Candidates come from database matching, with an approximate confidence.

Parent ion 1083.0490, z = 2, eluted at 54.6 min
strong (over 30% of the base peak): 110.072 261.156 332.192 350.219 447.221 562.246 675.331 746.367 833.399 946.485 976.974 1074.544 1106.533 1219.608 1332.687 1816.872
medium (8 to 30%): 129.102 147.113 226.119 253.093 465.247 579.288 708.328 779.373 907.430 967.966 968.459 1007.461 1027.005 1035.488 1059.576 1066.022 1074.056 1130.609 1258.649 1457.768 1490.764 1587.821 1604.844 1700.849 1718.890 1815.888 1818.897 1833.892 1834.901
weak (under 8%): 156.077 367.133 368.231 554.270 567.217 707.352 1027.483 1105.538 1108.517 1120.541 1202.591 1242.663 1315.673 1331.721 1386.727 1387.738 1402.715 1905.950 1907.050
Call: LVHN[Deamidated]NEAQQAIISALDDANK (confident, 99%)
Mods: deamidation on N4 | Elemental formula: C91H149N27O34 | Calculated monoisotopic mass: 2164.0760 Da | Precursor error: +3.4 ppm | Explained intensity: 89% | From protein: Outer dynein arm-docking complex subunit 4 (ODAD4, Q96NG3) | Protein's organism: Homo sapiens | Measured neutral mass: 2164.083 Da
Peak identities:
mz,ion
110.072,immonium H
129.102,y1-H2O
147.113,y1
253.093,internal HN[Deamidated]
261.156,y2
332.192,y3
350.219,b3
447.221,y4
465.247,b4
562.246,y5
579.288,b5
675.331,y6
708.328,b6
746.367,y7
779.373,b7
833.399,y8
907.430,b8
946.485,y9
967.966,y18-H2O++
968.459,y18-NH3++
976.974,y18++
1035.488,b9
1059.576,y10
1074.056,parent-H2O++
1074.544,parent-NH3++
1106.533,b10
1130.609,y11
1202.591,b11-NH3
1219.608,b11
1258.649,y12
1315.673,b12-NH3
1332.687,b12
1386.727,y13
1387.738,y13 13C
1402.715,b13-NH3
1457.768,y14
1490.764,b14
1700.849,y16
1718.890,b16
1815.888,y17
1816.872,b17-NH3
1833.892,b17
1834.901,b17 13C

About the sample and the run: The analysed material came from Homo sapiens. Peptides were generated by digestion with trypsin. Fragmentation mode: HCD.